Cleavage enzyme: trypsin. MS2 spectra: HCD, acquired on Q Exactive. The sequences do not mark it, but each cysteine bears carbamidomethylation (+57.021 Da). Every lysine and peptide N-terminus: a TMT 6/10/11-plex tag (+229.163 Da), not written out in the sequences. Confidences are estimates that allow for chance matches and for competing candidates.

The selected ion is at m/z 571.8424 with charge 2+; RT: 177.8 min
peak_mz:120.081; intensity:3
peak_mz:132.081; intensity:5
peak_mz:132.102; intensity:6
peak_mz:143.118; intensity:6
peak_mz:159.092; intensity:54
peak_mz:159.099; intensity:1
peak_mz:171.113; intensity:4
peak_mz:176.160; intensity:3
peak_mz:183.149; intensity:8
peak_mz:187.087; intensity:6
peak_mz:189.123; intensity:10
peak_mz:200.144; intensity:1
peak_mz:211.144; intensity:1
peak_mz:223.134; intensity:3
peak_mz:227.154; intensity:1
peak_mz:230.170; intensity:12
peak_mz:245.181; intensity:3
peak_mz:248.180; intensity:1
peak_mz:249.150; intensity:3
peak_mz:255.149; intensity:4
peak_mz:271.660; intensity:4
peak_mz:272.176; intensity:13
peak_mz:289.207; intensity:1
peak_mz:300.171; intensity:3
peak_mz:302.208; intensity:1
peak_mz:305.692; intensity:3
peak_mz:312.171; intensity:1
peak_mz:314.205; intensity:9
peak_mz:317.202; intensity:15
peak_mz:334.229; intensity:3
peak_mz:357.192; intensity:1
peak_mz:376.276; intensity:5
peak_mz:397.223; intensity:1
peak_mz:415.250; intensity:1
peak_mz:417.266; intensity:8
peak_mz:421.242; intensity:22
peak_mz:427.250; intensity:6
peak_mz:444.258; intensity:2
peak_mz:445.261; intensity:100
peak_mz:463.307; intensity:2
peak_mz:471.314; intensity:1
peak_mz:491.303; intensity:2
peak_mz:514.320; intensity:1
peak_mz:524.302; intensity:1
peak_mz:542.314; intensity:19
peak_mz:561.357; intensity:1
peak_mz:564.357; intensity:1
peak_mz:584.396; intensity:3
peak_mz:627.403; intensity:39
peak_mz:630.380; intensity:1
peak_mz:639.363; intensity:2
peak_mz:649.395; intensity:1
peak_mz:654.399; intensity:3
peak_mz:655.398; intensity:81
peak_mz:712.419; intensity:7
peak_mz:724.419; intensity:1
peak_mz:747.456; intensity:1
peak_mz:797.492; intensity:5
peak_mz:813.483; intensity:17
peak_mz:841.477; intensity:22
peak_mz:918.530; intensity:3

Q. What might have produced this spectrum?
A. SQPIWIGL
Match probability: 99%
Also possible: n/a

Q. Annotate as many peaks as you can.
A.
| m/z | ion |
|---|---|
| 132.102 | y1 |
| 159.092 | immonium W |
| 171.113 | y2-H2O |
| 183.149 | internal PI-CO |
| 189.123 | y2 |
| 211.144 | internal PI |
| 230.170 | tag ion |
| 272.176 | internal IW-CO |
| 289.207 | a1 |
| 300.171 | internal IW |
| 302.208 | y3 |
| 317.202 | b1 |
| 357.192 | internal WIG |
| 397.223 | internal PIW |
| 417.266 | a2 |
| 427.250 | b2-H2O |
| 445.261 | b2 |
| 514.320 | a3 |
| 524.302 | b3-H2O |
| 542.314 | b3 |
| 627.403 | a4 |
| 655.398 | b4 |
| 813.483 | a5 |
| 841.477 | b5 |

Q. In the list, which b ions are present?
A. b1, b2, b3, b4 and b5.

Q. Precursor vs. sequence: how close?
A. Calculation gives m/z 571.8422, hence an error of +0.4 ppm.

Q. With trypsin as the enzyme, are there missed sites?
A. There are none.